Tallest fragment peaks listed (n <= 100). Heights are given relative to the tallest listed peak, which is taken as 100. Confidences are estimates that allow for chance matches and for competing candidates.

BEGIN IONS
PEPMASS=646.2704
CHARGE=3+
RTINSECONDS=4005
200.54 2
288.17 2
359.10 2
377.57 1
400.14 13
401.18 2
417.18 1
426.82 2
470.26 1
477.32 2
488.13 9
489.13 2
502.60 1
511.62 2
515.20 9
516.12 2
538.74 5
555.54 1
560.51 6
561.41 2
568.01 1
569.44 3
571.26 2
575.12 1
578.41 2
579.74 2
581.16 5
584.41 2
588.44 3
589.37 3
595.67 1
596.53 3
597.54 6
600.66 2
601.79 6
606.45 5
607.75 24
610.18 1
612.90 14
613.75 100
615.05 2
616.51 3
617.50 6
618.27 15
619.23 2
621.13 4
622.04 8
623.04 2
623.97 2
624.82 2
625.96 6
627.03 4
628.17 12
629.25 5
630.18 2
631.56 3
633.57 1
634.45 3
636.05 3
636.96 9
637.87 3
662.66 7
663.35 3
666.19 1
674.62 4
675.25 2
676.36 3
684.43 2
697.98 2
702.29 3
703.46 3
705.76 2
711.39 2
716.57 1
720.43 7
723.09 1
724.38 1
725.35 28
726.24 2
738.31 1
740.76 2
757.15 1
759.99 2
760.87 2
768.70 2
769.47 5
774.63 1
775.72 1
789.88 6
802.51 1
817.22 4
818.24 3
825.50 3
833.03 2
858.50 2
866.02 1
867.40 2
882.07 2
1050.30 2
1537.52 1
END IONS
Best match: SSLAETLDS(ph)TGS(ph)LDPQR
ID confidence: 60%
Alternative assignments: SSLAETLDS(ph)T(ph)GSLDPQR - 35%
The doubt is over which residue is modified.
Peak labels (first sequence): {"y3+": 400.14, "y3+ isotope": 401.18, "b5+": 488.13, "b5+ isotope": 489.13, "y4+": 515.20, "y4+ isotope": 516.12, "precursor-H3PO4+++": 613.75, "y10++": 618.27, "y5+": 628.17, "y5+ isotope": 629.25, "b13-H3PO4++": 662.66, "y11++": 674.62, "y12-H3PO4++": 676.36, "b7+": 702.29, "b14-H3PO4++": 720.43, "y12++": 725.35, "y13++": 789.88, "b8+": 817.22, "b8+ isotope": 818.24, "b14+": 1537.52}

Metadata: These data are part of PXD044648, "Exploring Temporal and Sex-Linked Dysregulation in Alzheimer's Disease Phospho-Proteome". The material is from Mus musculus. Global hippocampal phosphoproteome profiling of the 5XFAD familial Alzheimer's disease mouse model versus wild-type mice across three ages (three, six and nine months) with equal numbers of males and females. These runs belong to the nine-month time point. Experimental condition: material: hippocampus; time: 9 months of age; extract: TiO2-enriched phosphopeptides. Enzyme used for proteolysis: trypsin. Fragmentation: CID; instrument: LTQ Orbitrap Elite. Fragment masses are of low resolution, good to about 0.5 m/z.